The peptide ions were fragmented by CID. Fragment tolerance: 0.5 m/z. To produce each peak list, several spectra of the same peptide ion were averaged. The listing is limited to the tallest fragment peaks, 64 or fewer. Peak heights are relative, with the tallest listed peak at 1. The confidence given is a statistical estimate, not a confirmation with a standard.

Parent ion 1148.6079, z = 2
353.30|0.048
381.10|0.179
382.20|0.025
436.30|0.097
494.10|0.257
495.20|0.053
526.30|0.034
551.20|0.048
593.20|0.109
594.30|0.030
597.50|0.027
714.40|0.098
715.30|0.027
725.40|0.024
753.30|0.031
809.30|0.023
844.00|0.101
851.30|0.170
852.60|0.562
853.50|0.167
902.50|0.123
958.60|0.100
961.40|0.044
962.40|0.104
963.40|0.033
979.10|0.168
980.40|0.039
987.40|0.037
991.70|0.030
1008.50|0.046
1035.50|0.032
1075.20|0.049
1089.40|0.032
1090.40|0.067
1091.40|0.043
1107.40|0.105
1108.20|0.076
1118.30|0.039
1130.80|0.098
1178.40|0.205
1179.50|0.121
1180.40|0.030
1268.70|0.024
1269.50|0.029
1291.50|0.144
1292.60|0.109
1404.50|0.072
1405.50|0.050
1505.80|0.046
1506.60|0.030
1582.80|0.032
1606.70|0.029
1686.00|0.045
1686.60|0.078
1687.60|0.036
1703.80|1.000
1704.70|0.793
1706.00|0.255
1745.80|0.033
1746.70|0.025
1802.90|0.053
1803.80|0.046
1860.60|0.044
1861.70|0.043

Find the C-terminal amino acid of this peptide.
R, arginine.

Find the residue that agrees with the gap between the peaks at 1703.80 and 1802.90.
A difference of 99.10 is observed; it matches valine (V), residue mass 99.07.

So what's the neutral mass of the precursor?
Computed: 2295.201 Da. Method: (m/z − 1.00728) × 2.

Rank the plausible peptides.
- Q(pyro)VAVLVPTTLLAQQHYDNFR, 0.99

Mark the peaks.
a4 (353.30); b4 (381.10); b4 isotope (382.20); y3 (436.30); b5 (494.10); b5 isotope (495.20); y4 (551.20); b6 (593.20); b6 isotope (594.30); y5 (714.40); y5 isotope (715.30); y12(2+) (753.30); y6 (851.30); y14(2+) (852.60); y16(2+) (958.60); y7-H2O (961.40); y7-NH3 (962.40); y7-NH3 isotope (963.40); y7 or b18-H2O(2+) (979.10); b10-H2O (987.40); y8-H2O (1089.40); y8-NH3 (1090.40); y8-NH3 isotope (1091.40); y8 (1107.40); y9 (1178.40); y9 isotope (1179.50); y10 (1291.50); y10 isotope (1292.60); y11 (1404.50); y11 isotope (1405.50); y12 (1505.80); b15 (1582.80); y13 (1606.70); y14-NH3 (1686.60); y14-NH3 isotope (1687.60); y14 (1703.80); y14 isotope (1704.70); b16 (1745.80); b16 isotope (1746.70); y15 (1802.90); y15 isotope (1803.80)